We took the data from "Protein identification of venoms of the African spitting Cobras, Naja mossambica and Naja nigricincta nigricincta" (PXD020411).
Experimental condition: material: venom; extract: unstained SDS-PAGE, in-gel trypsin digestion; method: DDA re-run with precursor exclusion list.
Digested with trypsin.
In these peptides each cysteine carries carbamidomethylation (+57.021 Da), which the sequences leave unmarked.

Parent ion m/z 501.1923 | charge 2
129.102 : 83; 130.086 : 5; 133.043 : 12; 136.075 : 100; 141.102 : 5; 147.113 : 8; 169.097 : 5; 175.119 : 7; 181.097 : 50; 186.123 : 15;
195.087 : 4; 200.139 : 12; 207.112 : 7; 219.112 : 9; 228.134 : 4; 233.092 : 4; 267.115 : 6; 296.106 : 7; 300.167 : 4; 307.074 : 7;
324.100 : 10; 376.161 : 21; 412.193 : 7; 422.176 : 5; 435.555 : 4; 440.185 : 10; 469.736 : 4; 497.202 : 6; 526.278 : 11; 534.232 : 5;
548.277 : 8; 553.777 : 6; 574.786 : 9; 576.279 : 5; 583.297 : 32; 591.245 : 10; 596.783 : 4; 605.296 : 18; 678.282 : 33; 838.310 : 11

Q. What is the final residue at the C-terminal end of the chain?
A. Tyrosine [Y].

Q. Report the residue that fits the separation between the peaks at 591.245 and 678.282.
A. Gap of 87.037 observed, consistent with residue mass 87.032 for serine (S).

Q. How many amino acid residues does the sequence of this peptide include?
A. 9 residues in total.

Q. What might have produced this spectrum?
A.
  YCSGGTHGY (confident, 99%)

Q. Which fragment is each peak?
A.
immonium C(cam)	133.043
immonium Y	136.075
a2	296.106
b2	324.100
y3	376.161
y5	534.232
y6	591.245
y7	678.282
y8	838.310

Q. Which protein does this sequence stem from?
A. Ectonucleotide pyrophosphatase/phosphodiesterase 3 (ENPP3, A0A8C6V7L7, Naja naja), residues 492 to 500.

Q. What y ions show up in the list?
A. y3, y5, y6, y7 and y8.